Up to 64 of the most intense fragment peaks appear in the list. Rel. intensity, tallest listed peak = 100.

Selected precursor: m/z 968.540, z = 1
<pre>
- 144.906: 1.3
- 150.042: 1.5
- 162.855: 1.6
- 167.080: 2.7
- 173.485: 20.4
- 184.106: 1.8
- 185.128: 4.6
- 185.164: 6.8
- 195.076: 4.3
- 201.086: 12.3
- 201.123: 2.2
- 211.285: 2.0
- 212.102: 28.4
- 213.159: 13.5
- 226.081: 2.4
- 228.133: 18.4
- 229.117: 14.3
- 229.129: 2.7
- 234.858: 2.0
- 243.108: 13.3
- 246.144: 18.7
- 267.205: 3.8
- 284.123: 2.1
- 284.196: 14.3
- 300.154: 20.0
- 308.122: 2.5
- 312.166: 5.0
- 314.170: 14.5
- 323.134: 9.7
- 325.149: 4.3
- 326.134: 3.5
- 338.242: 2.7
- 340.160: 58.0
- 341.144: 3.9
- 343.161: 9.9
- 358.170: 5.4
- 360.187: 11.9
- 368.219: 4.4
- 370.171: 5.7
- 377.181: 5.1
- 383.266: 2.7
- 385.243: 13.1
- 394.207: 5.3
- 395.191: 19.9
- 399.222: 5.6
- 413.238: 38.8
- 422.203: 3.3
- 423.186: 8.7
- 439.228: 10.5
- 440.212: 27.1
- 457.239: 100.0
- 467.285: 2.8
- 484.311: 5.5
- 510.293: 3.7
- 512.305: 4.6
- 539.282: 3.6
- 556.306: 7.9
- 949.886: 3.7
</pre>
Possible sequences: {"VLAEVPNQV": 0.99}
PTMs: none | Molecular formula: C43H73N11O14 | Calculated mass: 967.5338 Da | Explained intensity: 62% | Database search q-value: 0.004 | Organism: Homo sapiens | Precursor neutral mass: 967.533 Da
Peak assignments: 185.164 [a2+] | 213.159 [b2+] | 228.133 [y2-H2O+] | 246.144 [y2+] | 284.196 [b3+] | 300.154 [int. AEV] | 314.170 [int. LAE] | 340.160 [int. PNQ] | 360.187 [y3+] | 385.243 [a4+] | 413.238 [b4+] | 439.228 [y4-H2O+] | 440.212 [y4-NH3+] | 457.239 [y4+] | 484.311 [a5+] | 512.305 [b5+] | 539.282 [y5-NH3+] | 556.306 [y5+]

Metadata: Sample origin: Homo sapiens. Keep in mind that nobody digested this sample with a protease before measuring it. What were the spectra measured on? Orbitrap Fusion.